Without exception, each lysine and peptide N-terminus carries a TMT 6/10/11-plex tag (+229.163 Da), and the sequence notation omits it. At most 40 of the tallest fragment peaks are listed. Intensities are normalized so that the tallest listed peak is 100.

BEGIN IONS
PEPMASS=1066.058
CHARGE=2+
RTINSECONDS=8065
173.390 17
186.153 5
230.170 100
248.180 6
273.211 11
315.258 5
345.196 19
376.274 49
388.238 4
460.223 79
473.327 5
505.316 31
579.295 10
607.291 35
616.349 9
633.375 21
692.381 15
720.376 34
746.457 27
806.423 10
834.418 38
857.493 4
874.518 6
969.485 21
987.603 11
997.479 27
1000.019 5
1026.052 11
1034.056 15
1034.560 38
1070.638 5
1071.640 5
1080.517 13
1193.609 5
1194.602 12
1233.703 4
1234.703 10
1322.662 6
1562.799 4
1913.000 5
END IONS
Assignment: DDFLNYM[Oxidation]LQLQEK
Match confidence: 99%
Mods: oxidation on M7
Chemical formula: C90[13C]8H153N19[15N]2O29S
Calculated monoisotopic mass: 2130.1073 Da
Explained intensity: 80%
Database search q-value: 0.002
Order not fixed by the main ion series: none
What each peak is:
230.170	intact tag
460.223	b2
376.274	y1
834.418	b5
607.291	b3
720.376	b4
505.316	y2
997.479	b6
746.457	y4
633.375	y3
969.485	a6
345.196	b1
692.381	a4
1034.056	precursor-CH4SO(2+)
1080.517	b7-CH4SO
987.603	y6
579.295	a3
806.423	a5
616.349	y3-NH3
874.518	y5
1071.640	y7-CH4SO+i
1070.638	y7-CH4SO
1562.799	b11-CH4SO
857.493	y5-NH3
1233.703	y8-CH4SO

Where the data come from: Organism of origin: Drosophila melanogaster. Digest: trypsin. Acquisition details: instrument Orbitrap Fusion, fragmentation HCD.